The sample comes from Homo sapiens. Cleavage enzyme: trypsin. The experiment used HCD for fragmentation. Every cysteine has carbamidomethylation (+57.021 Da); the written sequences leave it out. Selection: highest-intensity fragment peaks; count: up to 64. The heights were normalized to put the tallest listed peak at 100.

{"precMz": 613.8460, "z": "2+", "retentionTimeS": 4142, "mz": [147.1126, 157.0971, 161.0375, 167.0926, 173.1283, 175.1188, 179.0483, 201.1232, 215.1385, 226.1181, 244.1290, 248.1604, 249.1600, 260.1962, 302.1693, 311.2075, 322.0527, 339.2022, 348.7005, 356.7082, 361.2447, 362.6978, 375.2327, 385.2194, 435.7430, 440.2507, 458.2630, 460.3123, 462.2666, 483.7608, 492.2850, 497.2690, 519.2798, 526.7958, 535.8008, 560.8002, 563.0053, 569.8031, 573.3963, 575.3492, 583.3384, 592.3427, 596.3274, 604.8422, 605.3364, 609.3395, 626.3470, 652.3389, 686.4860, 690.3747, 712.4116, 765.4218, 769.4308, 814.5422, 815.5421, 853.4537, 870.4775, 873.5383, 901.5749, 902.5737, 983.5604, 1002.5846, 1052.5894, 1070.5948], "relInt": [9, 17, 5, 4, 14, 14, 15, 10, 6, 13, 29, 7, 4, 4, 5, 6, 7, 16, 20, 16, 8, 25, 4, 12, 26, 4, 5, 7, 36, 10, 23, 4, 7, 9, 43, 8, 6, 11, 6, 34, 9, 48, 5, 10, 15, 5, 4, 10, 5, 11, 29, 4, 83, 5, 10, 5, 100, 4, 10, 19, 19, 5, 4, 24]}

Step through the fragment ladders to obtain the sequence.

The precursor is at m/z 613.8460, its charge is 2+, and its neutral mass is 1225.677 Da.

y fragments, read from the C-terminus, starting with one water and one proton (19.018):
y1 175.1188: +156.1010 = R
y3 375.2327: +200.1139 = possibly L/I + S, or T + V (order not shown)
y4 462.2666: +87.0339 = S
y5 575.3492: +113.0826 = L/I
y6 712.4116: +137.0624 = H
y7 769.4308: +57.0192 = G
y8 870.4775: +101.0467 = T
y9 983.5604: +113.0829 = L/I
y10 1070.5948: +87.0344 = S
Subtract the last y ion from the whole peptide (MH+): 156.09 = possibly R, or G + V (order not shown)

Series: b; read from: N-terminus; start: a proton (1.007):
b? 157.0971: +156.0898 = possibly R, or G + V (order not shown)
b? 244.1290: +87.0319 = S
b? 458.2630: +214.1340 = possibly L/I + T (order not shown)
b? 652.3389: +194.0759 = possibly G + H (order not shown)
b? 765.4218: +113.0829 = L/I

Together the steps give (156.0898 Da)SLTGHLS(200.1139 Da)R, with each open stretch written as its mass. Each L may be isoleucine.

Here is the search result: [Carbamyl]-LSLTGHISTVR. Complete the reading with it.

[Carbamyl]-L weighs 156.090, for the gap of 156.0898.
TV weighs 200.116, for the gap of 200.1139.
Its calculated mass is 1225.678 Da, and the precursor gives 1225.677.

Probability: 99%
Peak identities: 157.0971 b1, 173.1283 SL-CO internal, 175.1188 y1, 201.1232 SL internal, 215.1385 LT internal, 226.1181 b2-H2O, 244.1290 b2, 302.1693 SLT internal, 339.2022 b3-H2O, 356.7082 y6^2+, 375.2327 y3, 385.2194 y7^2+, 435.7430 y8^2+, 440.2507 b4-H2O, 458.2630 b4, 462.2666 y4, 492.2850 y9^2+, 497.2690 b5-H2O, 535.8008 y10^2+, 575.3492 y5, 604.8422 prec-H2O^2+, 605.3364 prec-NH3^2+, 652.3389 b6, 712.4116 y6, 765.4218 b7, 769.4308 y7, 853.4537 y8-NH3, 870.4775 y8, 983.5604 y9, 1070.5948 y10